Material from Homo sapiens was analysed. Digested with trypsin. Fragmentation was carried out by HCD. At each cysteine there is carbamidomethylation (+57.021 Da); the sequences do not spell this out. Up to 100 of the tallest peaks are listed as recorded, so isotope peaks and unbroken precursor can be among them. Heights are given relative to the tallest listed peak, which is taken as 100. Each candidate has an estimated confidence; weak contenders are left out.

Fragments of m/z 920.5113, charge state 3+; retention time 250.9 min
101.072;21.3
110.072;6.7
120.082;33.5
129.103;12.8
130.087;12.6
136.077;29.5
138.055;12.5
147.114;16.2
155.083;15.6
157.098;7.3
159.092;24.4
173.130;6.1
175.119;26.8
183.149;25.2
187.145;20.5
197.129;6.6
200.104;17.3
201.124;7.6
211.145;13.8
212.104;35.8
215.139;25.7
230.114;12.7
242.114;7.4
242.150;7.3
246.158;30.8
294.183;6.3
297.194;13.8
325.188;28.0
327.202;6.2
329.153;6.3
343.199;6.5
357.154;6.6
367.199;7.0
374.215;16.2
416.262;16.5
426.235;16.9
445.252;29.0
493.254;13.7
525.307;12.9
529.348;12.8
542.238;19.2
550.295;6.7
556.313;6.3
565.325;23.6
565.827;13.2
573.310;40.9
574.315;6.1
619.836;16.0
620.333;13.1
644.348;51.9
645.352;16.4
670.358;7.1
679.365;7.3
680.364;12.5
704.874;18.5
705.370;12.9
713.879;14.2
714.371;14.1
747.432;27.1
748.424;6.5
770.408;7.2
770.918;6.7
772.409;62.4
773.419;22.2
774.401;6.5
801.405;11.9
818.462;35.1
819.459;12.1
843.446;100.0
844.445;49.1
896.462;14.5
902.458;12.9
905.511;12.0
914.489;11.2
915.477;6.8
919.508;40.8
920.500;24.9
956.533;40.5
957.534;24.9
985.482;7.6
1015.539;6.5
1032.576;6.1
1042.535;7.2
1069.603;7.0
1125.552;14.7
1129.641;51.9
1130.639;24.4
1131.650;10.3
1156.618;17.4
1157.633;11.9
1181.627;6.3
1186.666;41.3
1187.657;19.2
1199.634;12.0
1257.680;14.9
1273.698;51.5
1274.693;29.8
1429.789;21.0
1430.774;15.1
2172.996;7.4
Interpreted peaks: 175.119 y1, 246.158 y2, 416.262 y4, 529.348 y5, 374.215 y7^2, 818.462 y8, 1129.641 y11, 565.325 y11^2, 1186.666 y12, 1273.698 y13, 1429.789 y15, 215.139 b2, 426.235 b4, 902.458 b8, 1015.539 b9, 556.313 y11-H2O^2, 197.129 b2-H2O, 294.183 b3-H2O, 1199.634 b11-H2O, 187.145 a2, 242.114 int. SGP, 242.150 int. AVA, 325.188 int. PNI, 120.082 imm F, 565.827 y11^2 isotope, 819.459 y8 isotope, 1130.639 y11 isotope, 1131.650 y11 2nd isotope, 1274.693 y13 isotope
Best match: LTPNISEFLTTIGVSGPLTASMIAVAR (confident, 99%)
Mods: none; Intensity explained: 33%; Bond coverage: 14 of 26; Measured neutral mass: 2758.512 Da